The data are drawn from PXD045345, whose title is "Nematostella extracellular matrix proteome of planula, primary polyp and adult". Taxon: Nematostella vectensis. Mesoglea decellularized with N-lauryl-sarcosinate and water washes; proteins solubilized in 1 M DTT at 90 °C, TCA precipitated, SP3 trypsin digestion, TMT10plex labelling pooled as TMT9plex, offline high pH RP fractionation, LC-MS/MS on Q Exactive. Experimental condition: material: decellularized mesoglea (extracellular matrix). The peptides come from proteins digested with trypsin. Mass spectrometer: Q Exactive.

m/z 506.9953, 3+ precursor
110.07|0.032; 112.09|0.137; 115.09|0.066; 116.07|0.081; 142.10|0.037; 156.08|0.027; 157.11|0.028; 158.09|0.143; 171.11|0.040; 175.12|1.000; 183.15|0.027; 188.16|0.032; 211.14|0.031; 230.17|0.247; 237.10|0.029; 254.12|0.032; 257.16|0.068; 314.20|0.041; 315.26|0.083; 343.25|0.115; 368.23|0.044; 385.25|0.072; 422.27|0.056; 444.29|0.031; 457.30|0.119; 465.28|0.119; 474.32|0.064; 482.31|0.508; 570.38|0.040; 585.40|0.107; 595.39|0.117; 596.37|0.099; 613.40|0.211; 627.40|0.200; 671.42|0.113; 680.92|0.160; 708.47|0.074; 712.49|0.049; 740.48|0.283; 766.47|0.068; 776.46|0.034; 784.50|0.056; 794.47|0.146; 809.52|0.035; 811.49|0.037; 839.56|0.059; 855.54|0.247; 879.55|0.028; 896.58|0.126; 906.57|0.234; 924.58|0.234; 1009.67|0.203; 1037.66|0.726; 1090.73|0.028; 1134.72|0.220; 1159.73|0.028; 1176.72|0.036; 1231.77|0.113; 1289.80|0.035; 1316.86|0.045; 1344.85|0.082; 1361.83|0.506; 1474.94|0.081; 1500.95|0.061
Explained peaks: {"immonium R-NH3": 112.09, "y1-H2O": 157.11, "y1-NH3": 158.09, "y1": 175.12, "int(LP-CO)": 183.15, "int(LP)": 211.14, "whole tag": 230.17, "a1": 315.26, "b1": 343.25, "y3-NH3": 368.23, "y3": 385.25, "b2": 457.30, "y4-NH3": 465.28, "y4": 482.31, "a3": 585.40, "y5": 595.39, "b3-NH3": 596.37, "b3": 613.40, "y6": 708.47, "b5-NH3": 794.47, "y7": 809.52, "b5": 811.49, "a6": 896.58, "y8": 906.57, "b6": 924.58, "a7": 1009.67, "b7": 1037.66, "b8": 1134.72, "y10": 1176.72, "b9": 1231.77, "a10": 1316.86, "b10": 1344.85}
Match: [TMT6plex]-INRPTLLPPLR
Assignment confidence: 99%
Not ruled out: none
Formula: C67[13C]4H124N19[15N]O16; Mass error: +2.1 ppm; Bond coverage: 10 of 10; Species: Nematostella vectensis; Measured neutral mass: 1517.964 Da